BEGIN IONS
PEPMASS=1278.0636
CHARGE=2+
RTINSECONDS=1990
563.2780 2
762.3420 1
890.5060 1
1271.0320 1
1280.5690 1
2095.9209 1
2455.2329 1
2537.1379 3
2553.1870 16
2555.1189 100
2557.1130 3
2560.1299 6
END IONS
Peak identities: 563.28 y5, 890.51 y8 +LTI, 2095.92 y18, 2555.12 prec
ID: C[Carbamidomethyl]VEADC[Carbamidomethyl]GQMQEELDLTISAETR
Confidence: toss-up

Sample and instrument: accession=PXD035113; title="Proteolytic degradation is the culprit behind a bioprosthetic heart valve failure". organism=Homo sapiens. The study asks which factors drive structural valve deterioration of bioprosthetic heart valves fixed with ethylene glycol diglycidyl ether (EGDE) instead of glutaraldehyde. Proteomes of EGDE-treated bioprosthetic valves explanted because of structural valve deterioration were compared with native aortic valves excised for calcific aortic valve disease. Leaflet tissue homogenised in T-PER with protease inhibitors, acetone precipitation, urea, DTT/iodoacetamide, trypsin digestion, C18 ZipTip desalting; nanoUHPLC C18 (Bruker Fifteen column), timsTOF Pro DDA-PASEF, positive mode. The peptides come from proteins digested with trypsin.